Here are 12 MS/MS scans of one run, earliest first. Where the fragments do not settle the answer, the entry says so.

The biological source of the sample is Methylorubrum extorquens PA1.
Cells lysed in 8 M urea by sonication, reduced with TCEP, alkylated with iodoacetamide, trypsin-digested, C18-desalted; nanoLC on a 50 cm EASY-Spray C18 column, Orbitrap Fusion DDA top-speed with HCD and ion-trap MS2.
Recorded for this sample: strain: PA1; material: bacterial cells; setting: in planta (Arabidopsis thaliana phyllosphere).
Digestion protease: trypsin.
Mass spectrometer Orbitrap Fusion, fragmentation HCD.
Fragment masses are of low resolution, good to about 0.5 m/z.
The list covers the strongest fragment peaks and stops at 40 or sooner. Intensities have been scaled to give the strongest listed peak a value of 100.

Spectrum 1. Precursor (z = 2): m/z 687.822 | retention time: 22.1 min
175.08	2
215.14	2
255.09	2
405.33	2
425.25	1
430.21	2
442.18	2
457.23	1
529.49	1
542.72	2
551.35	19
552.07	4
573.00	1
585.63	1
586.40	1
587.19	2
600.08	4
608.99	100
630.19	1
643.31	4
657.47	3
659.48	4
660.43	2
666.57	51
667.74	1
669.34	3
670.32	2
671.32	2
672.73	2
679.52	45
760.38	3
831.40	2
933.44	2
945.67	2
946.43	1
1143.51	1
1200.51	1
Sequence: (carb)-DDRNAGSSSPIGR (confidence 0.80)
Precursor neutral mass: 1373.629 Da
Annotated peaks:
y12(2+)	608.99
y11(2+)	551.35
y8	760.38
y4	442.18
y10	945.67
y1	175.08
b12	1200.51
b11	1143.51

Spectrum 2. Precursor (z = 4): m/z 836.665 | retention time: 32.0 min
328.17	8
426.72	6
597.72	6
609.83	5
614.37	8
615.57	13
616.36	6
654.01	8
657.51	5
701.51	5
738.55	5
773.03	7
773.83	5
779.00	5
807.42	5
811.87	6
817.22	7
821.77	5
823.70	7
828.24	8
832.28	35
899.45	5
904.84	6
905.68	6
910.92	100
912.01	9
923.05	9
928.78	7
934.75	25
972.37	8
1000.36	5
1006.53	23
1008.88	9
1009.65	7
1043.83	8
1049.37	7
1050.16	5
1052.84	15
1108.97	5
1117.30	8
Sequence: TPETNAPQGNTQSGDGKDTARPVPAPQVQPQR with an M+1 precursor (confidence 0.45); alternatively TPETN(deam)APQGNTQSGDGKDTARPVPAPQVQPQR (confidence 0.15); alternatively TPETNAPQGN(deam)TQSGDGKDTARPVPAPQVQPQR (confidence 0.10); alternatively TPETNAPQGNTQ(deam)SGDGKDTARPVPAPQVQPQR (confidence 0.05)
Precursor neutral mass: 3342.631 Da (M+1 peak)
Annotated peaks for the first candidate:
y26(3+)	910.92
p-H2O(4+)	832.28
y20(2+)	1052.84
y17(2+)	923.05
y18(3+)	654.01
y28(3+) or y18-NH3(2+)	972.37
b6	614.37
b3	328.17
y7(2+)	426.72

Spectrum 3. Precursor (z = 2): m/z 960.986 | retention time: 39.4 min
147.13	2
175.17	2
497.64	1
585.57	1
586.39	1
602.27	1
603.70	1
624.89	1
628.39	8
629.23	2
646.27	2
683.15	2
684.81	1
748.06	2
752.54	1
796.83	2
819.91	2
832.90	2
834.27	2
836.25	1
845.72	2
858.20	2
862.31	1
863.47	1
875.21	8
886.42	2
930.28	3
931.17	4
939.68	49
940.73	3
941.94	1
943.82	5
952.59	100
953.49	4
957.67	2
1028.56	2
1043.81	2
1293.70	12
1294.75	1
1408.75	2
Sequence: (carb)-EALRDHQAANVALAGGER (confidence 0.85)
Precursor neutral mass: 1919.957 Da
Annotated peaks:
y13	1293.70
y17(2+)	875.21
b5	628.39
y14	1408.75
y9	886.42
y11	1028.56
y1	175.17
b5 M+1	629.23
y13 M+1	1294.75

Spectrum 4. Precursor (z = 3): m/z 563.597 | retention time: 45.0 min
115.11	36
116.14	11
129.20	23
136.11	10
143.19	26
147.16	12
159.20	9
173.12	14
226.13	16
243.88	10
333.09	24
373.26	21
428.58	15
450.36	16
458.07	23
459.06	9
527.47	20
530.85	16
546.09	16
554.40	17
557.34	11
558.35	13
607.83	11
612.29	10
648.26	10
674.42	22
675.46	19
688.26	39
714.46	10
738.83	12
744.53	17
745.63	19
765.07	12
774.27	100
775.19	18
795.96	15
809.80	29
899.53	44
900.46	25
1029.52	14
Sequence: AAGN(deam)C(cam)WEPKPGFPEK (confidence 0.90)
Precursor neutral mass: 1687.769 Da
Annotated peaks:
y13(2+)	774.27
y8	899.53
y11(2+)	688.26
a2	115.11
y14(2+)	809.80
b2	143.19
y8 M+1	900.46
y1-H2O	129.20
y6	674.42
y3	373.26
y12(2+)	745.63
y8(2+)	450.36
y13-H2O(2+)	765.07
y1	147.16
y10(2+)	607.83
imm(W)	159.20

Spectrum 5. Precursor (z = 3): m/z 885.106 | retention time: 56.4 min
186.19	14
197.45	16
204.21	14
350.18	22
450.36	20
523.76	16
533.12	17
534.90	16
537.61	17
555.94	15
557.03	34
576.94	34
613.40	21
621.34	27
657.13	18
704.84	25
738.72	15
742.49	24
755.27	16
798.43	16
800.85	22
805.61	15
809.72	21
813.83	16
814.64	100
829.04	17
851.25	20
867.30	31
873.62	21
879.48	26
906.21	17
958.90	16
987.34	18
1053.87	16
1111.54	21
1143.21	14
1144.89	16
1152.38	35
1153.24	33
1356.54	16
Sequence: LVHGQC(cam)FATVGAVSNPDHMNISLGK with an M+1 precursor (confidence 0.80)
Precursor neutral mass: 2652.296 Da (M+1 peak)
Annotated peaks:
y22(2+)	1152.38
b11-H2O(2+)	576.94
b12(2+)	621.34
b3	350.18
y10	1111.54
y6-H2O or y11(2+)	613.40
y8(2+)	450.36
y12(2+)	657.13
y18(2+)	906.21
y2-H2O	186.19
y22-H2O(2+)	1143.21
y2	204.21

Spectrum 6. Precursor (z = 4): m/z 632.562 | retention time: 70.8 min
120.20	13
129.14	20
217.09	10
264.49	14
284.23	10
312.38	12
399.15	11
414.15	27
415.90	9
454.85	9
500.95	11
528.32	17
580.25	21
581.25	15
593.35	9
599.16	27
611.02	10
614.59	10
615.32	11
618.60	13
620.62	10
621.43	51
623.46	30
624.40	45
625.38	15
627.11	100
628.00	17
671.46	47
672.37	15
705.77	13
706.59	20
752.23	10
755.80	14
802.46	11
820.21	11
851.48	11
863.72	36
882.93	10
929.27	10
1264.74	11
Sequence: (carb)-RVDPC(cam)MSEVFPWDKIPAAHTK (confidence 0.85)
Precursor neutral mass: 2526.219 Da
Annotated peaks:
b5	671.46
y6	624.40
y15(2+)	863.72
y11-H2O(2+)	623.46
b3	414.15
y1-H2O	129.14
b5 M+1	672.37
y6 M+1	625.38
y5(2+)	264.49
y13(2+)	755.80
y18(3+) or y12(2+)	705.77
imm(F)	120.20
b6	802.46
b10	1264.74
y14(2+)	820.21
y16(2+)	929.27

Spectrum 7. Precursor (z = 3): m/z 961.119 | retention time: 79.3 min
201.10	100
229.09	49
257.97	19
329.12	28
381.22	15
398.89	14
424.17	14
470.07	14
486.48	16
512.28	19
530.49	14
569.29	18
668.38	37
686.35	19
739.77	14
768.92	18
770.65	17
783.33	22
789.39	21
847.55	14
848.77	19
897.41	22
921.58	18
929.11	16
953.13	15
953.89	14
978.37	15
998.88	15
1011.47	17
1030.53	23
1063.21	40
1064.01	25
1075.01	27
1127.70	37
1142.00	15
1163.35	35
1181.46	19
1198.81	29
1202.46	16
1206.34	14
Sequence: DIAGEAAEGLVC(cam)DVANDN(deam)GGGQVVLSGHR (confidence 0.75); alternatively DIAGEAAEGLVC(cam)DVANDNGGGQ(deam)VVLSGHR (confidence 0.10)
The doubt is over which residue is modified.
Precursor neutral mass: 2880.335 Da
Annotated peaks for the first candidate:
a2	201.10
b2	229.09
y21(2+)	1063.21
y6	668.38
y22(2+)	1127.70
y23(2+)	1163.35
y24(2+)	1198.81
a4	329.12
y12	1181.46
y17(2+)	848.77
y5	569.29
y19(2+)	978.37

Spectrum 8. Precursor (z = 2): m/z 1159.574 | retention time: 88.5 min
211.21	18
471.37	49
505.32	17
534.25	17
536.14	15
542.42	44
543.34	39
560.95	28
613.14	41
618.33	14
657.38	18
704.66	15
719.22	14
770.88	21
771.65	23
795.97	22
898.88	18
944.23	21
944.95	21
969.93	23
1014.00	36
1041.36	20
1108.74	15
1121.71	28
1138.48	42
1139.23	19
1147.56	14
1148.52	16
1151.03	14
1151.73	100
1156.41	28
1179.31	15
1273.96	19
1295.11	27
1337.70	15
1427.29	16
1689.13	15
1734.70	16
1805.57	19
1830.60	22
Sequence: (carb)-GRDIGAGPYDDFLQIDAPINK (confidence 0.25)
Precursor neutral mass: 2317.133 Da
Annotated peaks:
y4	471.37
y5 or b5	542.42
b6	613.14
y11	1273.96
y6	657.38
y8	898.88

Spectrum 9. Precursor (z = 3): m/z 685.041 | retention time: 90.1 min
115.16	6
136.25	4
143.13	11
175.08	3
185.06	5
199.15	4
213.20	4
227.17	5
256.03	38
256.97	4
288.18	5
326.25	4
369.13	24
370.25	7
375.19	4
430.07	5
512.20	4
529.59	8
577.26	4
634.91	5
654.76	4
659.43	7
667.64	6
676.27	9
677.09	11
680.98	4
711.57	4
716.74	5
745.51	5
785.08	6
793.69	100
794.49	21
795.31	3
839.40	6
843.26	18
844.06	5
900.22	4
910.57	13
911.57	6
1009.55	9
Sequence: (carb)-VIIVPGYGMAVAQAQHSLR (confidence 0.85)
Precursor neutral mass: 2052.101 Da
Annotated peaks:
y15(2+)	793.69
b2	256.03
b3	369.13
y16(2+)	843.26
y8	910.57
b1	143.13
y9	1009.55
b3 M+1	370.25
a1	115.16
y8 M+1	911.57
y7	839.40
y12(2+)	634.91
y2	288.18
y3	375.19
y4	512.20
y1	175.08

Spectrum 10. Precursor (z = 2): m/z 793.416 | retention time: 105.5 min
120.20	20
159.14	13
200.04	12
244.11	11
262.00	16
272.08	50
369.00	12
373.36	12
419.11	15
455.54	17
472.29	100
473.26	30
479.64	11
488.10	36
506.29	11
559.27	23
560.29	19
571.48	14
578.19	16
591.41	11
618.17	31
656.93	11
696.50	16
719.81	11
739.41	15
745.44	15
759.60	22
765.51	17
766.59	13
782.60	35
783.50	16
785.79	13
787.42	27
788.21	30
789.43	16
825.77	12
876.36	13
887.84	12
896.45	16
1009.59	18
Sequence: (carb)-DLFSALNPNVPLDK (confidence 0.90)
Precursor neutral mass: 1584.817 Da
Annotated peaks:
y4	472.29
b2	272.08
b4-H2O	488.10
y7	782.60
y4 M+1	473.26
b7-NH3	787.42
b5-H2O	559.27
imm(F)	120.20
y9	1009.59
y8	896.45
y2	262.00
y7 M+1	783.50
b3	419.11
y5	571.48
b1	159.14
b4	506.29
a2 or y2-H2O	244.11

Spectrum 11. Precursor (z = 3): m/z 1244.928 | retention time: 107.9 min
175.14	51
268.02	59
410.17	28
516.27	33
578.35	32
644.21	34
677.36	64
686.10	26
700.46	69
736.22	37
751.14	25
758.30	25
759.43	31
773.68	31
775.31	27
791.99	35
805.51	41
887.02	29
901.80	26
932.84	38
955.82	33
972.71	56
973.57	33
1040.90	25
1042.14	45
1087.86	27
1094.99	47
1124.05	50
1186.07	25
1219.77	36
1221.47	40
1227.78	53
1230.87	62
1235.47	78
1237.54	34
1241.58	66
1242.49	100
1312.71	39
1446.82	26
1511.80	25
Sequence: LGEADEIAHAVEYLASDEAGFVN(deam)GSTLTINGGQHFV (confidence 0.30); alternatively LGEADEIAHAVEYLASDEAGFVNGSTLTIN(deam)GGQHFV (confidence 0.20)
The doubt is over which residue is modified.
Precursor neutral mass: 3731.762 Da
Annotated peaks for the first candidate:
b12	1235.47
b24(2+)	1230.87
b21(2+)	1094.99
b15(2+)	791.99
y6	644.21
y18-H2O(2+) or y18-NH3(2+)	901.80
b14	1511.80
y7	758.30

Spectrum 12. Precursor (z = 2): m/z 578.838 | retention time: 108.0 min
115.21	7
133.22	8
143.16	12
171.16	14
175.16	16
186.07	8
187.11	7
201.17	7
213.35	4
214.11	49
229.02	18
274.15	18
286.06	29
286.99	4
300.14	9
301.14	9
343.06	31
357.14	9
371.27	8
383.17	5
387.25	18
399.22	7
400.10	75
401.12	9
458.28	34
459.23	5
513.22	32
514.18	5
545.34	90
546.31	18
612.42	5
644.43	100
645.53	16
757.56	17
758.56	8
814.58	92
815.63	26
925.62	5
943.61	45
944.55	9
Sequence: (carb)-AVEGLVSALVR (confidence 0.85)
Precursor neutral mass: 1155.661 Da
Annotated peaks:
y6	644.43
y8	814.58
y5	545.34
b4	400.10
b2	214.11
y9	943.61
y4	458.28
b5	513.22
b3	343.06
y8 M+1	815.63
y2	274.15
y5 M+1	546.31
y3	387.25
y7	757.56
y1	175.16
y6 M+1	645.53
y9 M+1	944.55
b4 M+1	401.12
a2	186.07
y7 M+1	758.56
b1	115.21
b5 M+1	514.18
y9-H2O	925.62
b6	612.42
b4-NH3	383.17
y4 M+1	459.23